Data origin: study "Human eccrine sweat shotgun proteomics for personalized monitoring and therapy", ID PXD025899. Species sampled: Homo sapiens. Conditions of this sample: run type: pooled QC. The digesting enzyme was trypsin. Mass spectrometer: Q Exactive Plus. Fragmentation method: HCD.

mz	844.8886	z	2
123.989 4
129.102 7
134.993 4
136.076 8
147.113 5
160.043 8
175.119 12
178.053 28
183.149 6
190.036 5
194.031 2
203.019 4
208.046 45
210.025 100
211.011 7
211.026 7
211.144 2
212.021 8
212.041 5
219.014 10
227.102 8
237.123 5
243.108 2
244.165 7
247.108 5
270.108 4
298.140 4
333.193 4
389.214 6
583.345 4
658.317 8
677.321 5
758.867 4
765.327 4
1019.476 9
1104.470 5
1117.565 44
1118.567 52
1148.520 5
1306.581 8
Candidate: GDPLGTEGGLDASNTER [probable]
PTMs: none
Bond coverage: 7 of 16
Observed mass: 1687.763 Da
Order taken from the database: G1-D2, G5-T6, G8-D11, A12-E16
Matched peaks:
- 175.119: y1
- 270.108: b3
- 677.321: y6
- 758.867: y15++
- 1019.476: y10
- 1148.520: y11
- 1306.581: y13